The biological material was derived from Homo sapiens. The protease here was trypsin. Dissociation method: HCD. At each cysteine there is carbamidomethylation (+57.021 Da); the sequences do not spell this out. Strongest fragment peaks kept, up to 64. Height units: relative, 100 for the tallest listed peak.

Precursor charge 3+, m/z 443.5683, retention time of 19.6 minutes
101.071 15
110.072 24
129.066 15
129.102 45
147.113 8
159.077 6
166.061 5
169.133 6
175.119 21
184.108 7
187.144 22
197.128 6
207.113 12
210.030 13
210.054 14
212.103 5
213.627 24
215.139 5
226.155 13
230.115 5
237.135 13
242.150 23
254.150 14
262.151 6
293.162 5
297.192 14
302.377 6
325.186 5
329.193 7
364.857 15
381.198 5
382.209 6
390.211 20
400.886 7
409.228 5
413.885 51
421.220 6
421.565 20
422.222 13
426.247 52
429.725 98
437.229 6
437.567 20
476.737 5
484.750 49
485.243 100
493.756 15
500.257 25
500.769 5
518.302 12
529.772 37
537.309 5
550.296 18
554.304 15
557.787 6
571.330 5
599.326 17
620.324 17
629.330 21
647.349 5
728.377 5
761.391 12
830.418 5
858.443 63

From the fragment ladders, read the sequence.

Precursor m/z 443.5683, charge 3+, neutral mass 1327.683 Da.

Reading from the C-terminal end, the y series starts at water plus a proton (19.018):
y1 175.119: +156.101 = R
y2 262.151: +87.032 = S
y3 390.211: +128.060 = Q
y4 518.302: +128.091 = K
y5 647.349: +129.047 = E
y6 761.391: +114.042 = N
y7 858.443: +97.052 = P
MH+ exceeds the last y ion by 470.25, corresponding to unidentified residues

b series from the N-terminal end, starting value H+ (1.007):
b? 129.066: +128.059 = a gap that could be Q, or A + G
b? 230.115: +101.049 = T

Between the cleavages of b 230.115 and y 858.443, by the precursor mass: 241.14 = a gap that could be L/I + Q

Partial sequence: [gap 128.059]T[gap 241.14]PNEKQSR.

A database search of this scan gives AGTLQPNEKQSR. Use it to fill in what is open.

128.059: AG, 128.059 by calculation
241.14: LQ, 241.143 by calculation
Total: 1327.684 Da calculated, 1327.683 Da from the precursor.

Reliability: very high
Ion assignments:
- a2, 101.071
- b2, 129.066
- internal-GT, 159.077
- y1, 175.119
- internal-TL-CO, 187.144
- internal-TL-H2O, 197.128
- b3-H2O, 212.103
- internal-TL, 215.139
- b3, 230.115
- internal-LQ, 242.150
- y2, 262.151
- b4-H2O, 325.186
- y6 2+, 381.198
- y3, 390.211
- y10 3+, 400.886
- y7 2+, 429.725
- p-H2O 3+, 437.567
- y8-H2O 2+, 484.750
- y8-NH3 2+, 485.243
- y8 2+, 493.756
- y4, 518.302
- y9 2+, 550.296
- y11-H2O 2+, 620.324
- y11 2+, 629.330
- y5, 647.349
- y6, 761.391
- y7, 858.443